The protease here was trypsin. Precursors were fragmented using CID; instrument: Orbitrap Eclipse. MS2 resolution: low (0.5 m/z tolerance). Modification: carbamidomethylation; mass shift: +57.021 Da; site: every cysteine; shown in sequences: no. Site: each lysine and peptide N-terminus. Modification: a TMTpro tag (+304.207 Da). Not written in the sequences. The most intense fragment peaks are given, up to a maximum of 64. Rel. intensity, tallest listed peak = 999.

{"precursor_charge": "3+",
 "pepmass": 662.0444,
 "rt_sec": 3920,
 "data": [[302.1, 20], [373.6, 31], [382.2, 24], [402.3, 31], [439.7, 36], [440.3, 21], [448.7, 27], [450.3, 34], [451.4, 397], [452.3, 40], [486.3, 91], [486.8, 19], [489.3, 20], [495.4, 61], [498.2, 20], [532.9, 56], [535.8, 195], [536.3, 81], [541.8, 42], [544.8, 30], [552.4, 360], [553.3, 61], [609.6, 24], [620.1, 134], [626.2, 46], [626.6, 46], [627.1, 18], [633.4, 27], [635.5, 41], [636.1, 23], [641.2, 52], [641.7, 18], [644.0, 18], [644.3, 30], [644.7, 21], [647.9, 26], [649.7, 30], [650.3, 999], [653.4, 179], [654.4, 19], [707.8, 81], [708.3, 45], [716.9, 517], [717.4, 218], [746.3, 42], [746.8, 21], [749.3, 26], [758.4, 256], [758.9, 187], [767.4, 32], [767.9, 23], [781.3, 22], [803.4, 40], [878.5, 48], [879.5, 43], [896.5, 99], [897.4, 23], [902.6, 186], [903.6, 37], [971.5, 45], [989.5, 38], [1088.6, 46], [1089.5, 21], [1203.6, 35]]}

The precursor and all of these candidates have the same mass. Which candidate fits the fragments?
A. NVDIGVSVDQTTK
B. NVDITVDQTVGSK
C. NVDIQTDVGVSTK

A: NVDIGVSVDQTTK.

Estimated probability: 99%
Peak annotations:
ion	m/z
y1	451.4
y2	552.4
y3	653.4
y5	896.5
y5^2+	448.7
y6^2+	498.2
y7^2+	541.8
y9^2+	620.1
b3	633.4
b5	803.4
b6	902.6
b7	989.5
b7^2+	495.4
b8	1088.6
b8^2+	544.8
b9	1203.6
b11^2+	716.9
b12^2+	767.4
y5-H2O	878.5
b7-H2O	971.5
b7-H2O^2+	486.3
b8-H2O^2+	535.8
b11-H2O^2+	707.8
b12-H2O^2+	758.4
y1 13C	452.3
y2 13C	553.3
y3 13C	654.4
y5 13C	897.4
b6 13C	903.6
b8 13C	1089.5